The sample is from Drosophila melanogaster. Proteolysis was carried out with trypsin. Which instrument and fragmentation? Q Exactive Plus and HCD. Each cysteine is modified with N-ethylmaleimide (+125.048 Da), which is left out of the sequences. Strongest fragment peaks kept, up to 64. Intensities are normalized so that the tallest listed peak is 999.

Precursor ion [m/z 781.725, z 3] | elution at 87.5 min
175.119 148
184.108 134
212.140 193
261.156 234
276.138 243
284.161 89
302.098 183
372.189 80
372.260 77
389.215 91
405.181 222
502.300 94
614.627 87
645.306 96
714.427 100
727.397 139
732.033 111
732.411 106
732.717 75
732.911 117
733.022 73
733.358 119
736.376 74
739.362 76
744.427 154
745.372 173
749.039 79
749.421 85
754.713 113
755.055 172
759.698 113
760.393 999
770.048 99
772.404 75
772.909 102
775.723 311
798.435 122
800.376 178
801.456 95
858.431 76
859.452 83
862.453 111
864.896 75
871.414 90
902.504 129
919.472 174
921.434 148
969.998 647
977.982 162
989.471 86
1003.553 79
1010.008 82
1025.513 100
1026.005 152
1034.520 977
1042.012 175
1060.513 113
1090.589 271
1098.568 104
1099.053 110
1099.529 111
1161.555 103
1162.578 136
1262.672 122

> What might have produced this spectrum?
M(+15.99)KETNSELLREHDELLQNK - high

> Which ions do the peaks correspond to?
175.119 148 ?
184.108 134 ?
212.140 193 b2-CH4SO
261.156 234 y2
276.138 243 b2
284.161 89 ?
302.098 183 ?
372.189 80 y3-NH3
372.260 77 ?
389.215 91 y3
405.181 222 b3
502.300 94 y4
614.627 87 ?
645.306 96 ?
714.427 100 ?
727.397 139 y6-NH3
732.033 111 ?
732.411 106 ?
732.717 75 y18^3
732.911 117 ?
733.022 73 ?
733.358 119 ?
736.376 74 ?
739.362 76 ?
744.427 154 y6
745.372 173 ?
749.039 79 ?
749.421 85 ?
754.713 113 ?
755.055 172 ?
759.698 113 ?
760.393 999 prec-CH4SO^3
770.048 99 ?
772.404 75 ?
772.909 102 ?
775.723 311 prec-H2O^3
798.435 122 ?
800.376 178 b13^2
801.456 95 ?
858.431 76 ?
859.452 83 y7
862.453 111 y14^2
864.896 75 b14^2
871.414 90 ?
902.504 129 ?
919.472 174 y15^2
921.434 148 b15^2
969.998 647 y16^2
977.982 162 b16^2
989.471 86 ?
1003.553 79 ?
1010.008 82 ?
1025.513 100 y17-H2O^2
1026.005 152 y17-NH3^2
1034.520 977 y17^2
1042.012 175 b17^2
1060.513 113 ?
1090.589 271 ?
1098.568 104 y18^2
1099.053 110 ?
1099.529 111 ?
1161.555 103 ?
1162.578 136 ?
1262.672 122 ?